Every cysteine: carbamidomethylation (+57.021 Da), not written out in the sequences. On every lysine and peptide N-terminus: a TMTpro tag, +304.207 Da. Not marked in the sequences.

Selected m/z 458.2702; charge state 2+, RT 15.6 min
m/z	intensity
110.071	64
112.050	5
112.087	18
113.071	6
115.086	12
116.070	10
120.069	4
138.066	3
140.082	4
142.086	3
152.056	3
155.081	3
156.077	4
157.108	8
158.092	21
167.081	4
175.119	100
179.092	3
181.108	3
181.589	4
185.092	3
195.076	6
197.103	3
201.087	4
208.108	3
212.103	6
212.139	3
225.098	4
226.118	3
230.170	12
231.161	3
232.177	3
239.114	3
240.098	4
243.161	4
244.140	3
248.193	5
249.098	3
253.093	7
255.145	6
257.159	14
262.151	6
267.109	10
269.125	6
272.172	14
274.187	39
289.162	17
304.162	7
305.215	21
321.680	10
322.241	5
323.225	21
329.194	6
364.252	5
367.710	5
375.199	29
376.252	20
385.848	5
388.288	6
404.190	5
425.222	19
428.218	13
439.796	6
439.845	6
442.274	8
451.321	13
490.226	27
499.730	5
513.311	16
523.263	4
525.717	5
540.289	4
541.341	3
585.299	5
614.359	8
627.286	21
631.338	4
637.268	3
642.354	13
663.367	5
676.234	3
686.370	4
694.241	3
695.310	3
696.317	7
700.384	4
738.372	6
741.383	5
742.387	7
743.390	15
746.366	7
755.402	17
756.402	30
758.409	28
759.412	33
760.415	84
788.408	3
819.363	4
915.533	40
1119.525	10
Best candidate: APGGPGR
Probability correct: 65%
Neutral mass: 914.526 Da
Annotation: 112.087 = immonium R-NH3, 157.108 = y1-H2O, 158.092 = y1-NH3, 175.119 = y1, 305.215 = tag ion, 329.194 = y3, 376.252 = b1, 523.263 = y6-NH3, 540.289 = y6, 915.533 = precursor

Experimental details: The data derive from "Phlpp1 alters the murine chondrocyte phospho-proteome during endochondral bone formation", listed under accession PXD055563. organism=Mus musculus. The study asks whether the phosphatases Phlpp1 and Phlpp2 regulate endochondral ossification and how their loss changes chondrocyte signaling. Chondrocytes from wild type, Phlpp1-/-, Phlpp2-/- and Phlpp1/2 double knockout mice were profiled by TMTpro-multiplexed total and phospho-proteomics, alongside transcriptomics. Sample conditions: material: chondrocytes; extract: phosphopeptide enriched (Fe-NTA); fraction: 04. Protein cleavage by trypsin. Mass spectrometer used: Orbitrap Fusion Lumos.